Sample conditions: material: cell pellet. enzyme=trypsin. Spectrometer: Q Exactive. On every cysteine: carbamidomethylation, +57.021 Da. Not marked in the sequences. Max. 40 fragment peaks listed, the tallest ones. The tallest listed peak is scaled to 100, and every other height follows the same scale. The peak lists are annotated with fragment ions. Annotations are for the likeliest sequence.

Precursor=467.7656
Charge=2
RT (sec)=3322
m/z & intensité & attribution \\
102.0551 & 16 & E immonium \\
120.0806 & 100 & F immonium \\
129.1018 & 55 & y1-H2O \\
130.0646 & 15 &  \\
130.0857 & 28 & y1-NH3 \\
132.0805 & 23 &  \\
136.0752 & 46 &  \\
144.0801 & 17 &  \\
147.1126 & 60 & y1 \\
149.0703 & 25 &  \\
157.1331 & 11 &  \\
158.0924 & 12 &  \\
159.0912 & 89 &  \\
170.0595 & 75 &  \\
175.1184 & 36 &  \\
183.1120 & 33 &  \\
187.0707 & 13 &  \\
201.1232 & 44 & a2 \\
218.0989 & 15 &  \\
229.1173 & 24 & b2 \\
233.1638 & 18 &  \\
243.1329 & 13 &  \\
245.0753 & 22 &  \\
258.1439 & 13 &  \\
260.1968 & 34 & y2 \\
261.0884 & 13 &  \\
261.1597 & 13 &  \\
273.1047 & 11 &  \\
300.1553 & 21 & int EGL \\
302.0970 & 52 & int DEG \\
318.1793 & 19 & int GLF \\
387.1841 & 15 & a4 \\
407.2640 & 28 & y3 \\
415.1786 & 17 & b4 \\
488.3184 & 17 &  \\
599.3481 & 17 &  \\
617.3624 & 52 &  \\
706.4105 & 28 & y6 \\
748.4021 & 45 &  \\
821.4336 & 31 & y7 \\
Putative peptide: LDEGLFLK
How sure: 99%
Modifications: none
Molecular formula: C44H71N9O13
Monoisotopic mass: 933.5171 Da
Precursor mass error: -0.5 ppm
Matched intensity: 47%
Observed mass: 933.517 Da